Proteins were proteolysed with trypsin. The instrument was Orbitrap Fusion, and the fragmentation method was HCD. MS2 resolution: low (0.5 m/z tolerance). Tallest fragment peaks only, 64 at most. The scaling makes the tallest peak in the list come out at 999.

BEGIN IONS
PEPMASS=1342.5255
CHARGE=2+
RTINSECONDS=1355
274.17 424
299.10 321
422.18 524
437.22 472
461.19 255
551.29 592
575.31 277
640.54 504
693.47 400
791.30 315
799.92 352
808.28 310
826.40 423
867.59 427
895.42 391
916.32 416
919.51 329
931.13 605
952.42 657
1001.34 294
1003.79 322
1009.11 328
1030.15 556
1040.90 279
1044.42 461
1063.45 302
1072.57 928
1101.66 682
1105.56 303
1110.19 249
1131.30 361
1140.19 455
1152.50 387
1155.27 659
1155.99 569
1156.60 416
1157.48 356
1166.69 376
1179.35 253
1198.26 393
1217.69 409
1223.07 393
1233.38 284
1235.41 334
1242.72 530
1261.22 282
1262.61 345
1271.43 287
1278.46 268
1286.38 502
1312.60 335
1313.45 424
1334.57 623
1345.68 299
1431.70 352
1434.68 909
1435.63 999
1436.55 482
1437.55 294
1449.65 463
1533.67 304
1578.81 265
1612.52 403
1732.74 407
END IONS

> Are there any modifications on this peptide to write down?
Reportable modification: yes; carbamidomethylation on C5, carbamidomethylation on C11 and carbamidomethylation on C19.

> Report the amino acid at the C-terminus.
Lysine, i.e. K.

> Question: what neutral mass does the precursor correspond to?
With 1.00728 as the proton mass, (m/z − 1.00728) × 2 = 2683.036 Da.

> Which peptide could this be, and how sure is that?
IQEFC(cam)EQHYHC(cam)AEGSQEEC(cam)DK (99%)

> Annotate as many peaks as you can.
1072.57: b8+
952.42: y8+
551.29: y4+
422.18: y3+
1449.65: y12+
1732.74: b13+
1612.52: y13+
895.42: y7+
1152.50: y10+
1312.60: y11+
808.28: y6+

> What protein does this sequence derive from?
Tyrosine aminotransferase (TAT, P17735), residues 434 to 454.

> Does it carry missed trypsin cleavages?
None were missed.

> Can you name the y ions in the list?
y3, y4, y6, y7, y8, y10, y11, y12 and y13.